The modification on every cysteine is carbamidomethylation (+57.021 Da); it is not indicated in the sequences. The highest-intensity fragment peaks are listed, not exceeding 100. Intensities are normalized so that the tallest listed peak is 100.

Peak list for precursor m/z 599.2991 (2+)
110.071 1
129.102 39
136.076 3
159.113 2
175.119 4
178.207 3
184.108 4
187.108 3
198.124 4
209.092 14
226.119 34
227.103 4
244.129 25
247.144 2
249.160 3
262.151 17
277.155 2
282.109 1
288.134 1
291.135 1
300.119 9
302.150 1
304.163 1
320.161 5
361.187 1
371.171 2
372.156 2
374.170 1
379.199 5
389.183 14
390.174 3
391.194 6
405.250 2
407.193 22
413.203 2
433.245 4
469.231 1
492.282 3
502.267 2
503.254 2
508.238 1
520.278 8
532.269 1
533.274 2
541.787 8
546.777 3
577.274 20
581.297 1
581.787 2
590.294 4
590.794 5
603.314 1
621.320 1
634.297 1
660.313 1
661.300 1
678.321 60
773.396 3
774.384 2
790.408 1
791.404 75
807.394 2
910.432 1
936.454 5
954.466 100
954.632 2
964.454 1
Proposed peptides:
#1 DKYLTWESR (99%)
Chemical formula: C54H80N14O17
Mass error: +0.9 ppm
Intensity explained: 79%
Bond coverage: 8 of 8
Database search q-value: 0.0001
Neutral mass: 1196.584 Da
Order not fixed by the main ion series: none
Fragment matches: y1 = 175.119, y2 = 262.151, y3 = 391.194, y4 = 577.274, y5 = 678.321, y6 = 791.404, y7 = 954.466, y8^2 = 541.787, b2 = 244.129, b3 = 407.193, b4 = 520.278, b5 = 621.320, b7 = 936.454, y3-NH3 = 374.170, y5-H2O = 660.313, y5-NH3 = 661.300, y6-H2O = 773.396, y6-NH3 = 774.384, y8-NH3^2 = 533.274, b2-H2O = 226.119, b2-NH3 = 227.103, b3-H2O = 389.183, b4-H2O = 502.267, b4-NH3 = 503.254, b5-H2O = 603.314, a3 = 379.199, a4 = 492.282, parent-H2O^2 = 590.294, internal YL-CO = 249.160, internal YL = 277.155, internal TW = 288.134, internal KYL = 405.250, imm Y = 136.076, parent-H2O^2 isotope = 590.794

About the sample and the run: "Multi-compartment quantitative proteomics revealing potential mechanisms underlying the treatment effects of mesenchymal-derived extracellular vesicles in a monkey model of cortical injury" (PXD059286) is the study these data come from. Origin (species): Macaca mulatta. Recorded for this sample: material: depleted plasma; health: cortical injury of primary motor cortex; time: 14 days after injury (before second infusion). Enzyme: trypsin. Fragmentation was carried out by HCD, with Orbitrap Fusion Lumos as the instrument.